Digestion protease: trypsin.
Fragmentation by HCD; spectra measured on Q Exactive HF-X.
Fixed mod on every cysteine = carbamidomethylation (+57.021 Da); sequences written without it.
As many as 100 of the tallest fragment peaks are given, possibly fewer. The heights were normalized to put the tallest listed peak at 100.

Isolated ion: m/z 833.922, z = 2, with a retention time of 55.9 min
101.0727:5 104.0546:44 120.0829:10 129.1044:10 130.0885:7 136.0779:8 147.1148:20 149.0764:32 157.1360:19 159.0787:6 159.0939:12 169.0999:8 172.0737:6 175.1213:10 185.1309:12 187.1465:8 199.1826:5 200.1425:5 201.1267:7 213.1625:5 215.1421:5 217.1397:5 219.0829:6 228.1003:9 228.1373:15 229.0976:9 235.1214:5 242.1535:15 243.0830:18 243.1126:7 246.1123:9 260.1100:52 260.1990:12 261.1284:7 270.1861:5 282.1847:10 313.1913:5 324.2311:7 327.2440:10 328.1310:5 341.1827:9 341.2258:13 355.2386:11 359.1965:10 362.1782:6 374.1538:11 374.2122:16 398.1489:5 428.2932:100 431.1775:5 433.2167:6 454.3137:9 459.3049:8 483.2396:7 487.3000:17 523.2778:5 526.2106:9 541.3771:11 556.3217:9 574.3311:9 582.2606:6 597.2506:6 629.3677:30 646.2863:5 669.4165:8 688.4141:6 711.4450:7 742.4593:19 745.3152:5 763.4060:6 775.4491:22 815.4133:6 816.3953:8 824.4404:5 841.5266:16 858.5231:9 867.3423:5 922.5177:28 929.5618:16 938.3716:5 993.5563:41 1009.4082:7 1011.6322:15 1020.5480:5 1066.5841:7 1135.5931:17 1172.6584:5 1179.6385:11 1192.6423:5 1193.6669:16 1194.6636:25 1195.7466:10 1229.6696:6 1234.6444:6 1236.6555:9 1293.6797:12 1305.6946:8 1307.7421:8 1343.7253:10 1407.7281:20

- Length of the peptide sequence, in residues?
  The peptide is 15 residues long.

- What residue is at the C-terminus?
  K = lysine.

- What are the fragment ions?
  147.1148 y(1)+ +K | 260.1990 y(2)+ +I | 428.2932 y(4)+ +PA | 541.3771 y(5)+ +I | 688.4141 y(6)+ +M(ox) | 775.4491 y(7)+ +S | 922.5177 y(8)+ +F | 993.5563 y(9)+ +A | 1179.6385 y(10)+ +W | 1236.6555 y(11)+ +G | 1293.6797 y(12)+ +G | 1407.7281 y(13)+ +N | 260.1100 b(2)+ +MQ | 374.1538 b(3)+ +N | 431.1775 b(4)+ +G | 745.3152 b(7)+ +GWA | 129.1044 y(1)-H2O+ | 130.0885 y(1)-NH3+ | 711.4450 y(7)-CH4SO+ | 858.5231 y(8)-CH4SO+ | 929.5618 y(9)-CH4SO+ | 1172.6584 y(11)-CH4SO+ | 1343.7253 y(13)-CH4SO+ | 243.0830 b(2)-NH3+ | 229.0976 int NGG | 282.1847 int IPA | 101.0727 immonium Q | 104.0546 immonium M | 120.0829 immonium F | 159.0939 immonium W

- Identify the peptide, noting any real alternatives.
  MQNGGWAFSM(ox)IPAIK - near certain, 99%

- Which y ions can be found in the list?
  y1, y2, y4, y5, y6, y7, y8, y9, y10, y11, y12 and y13.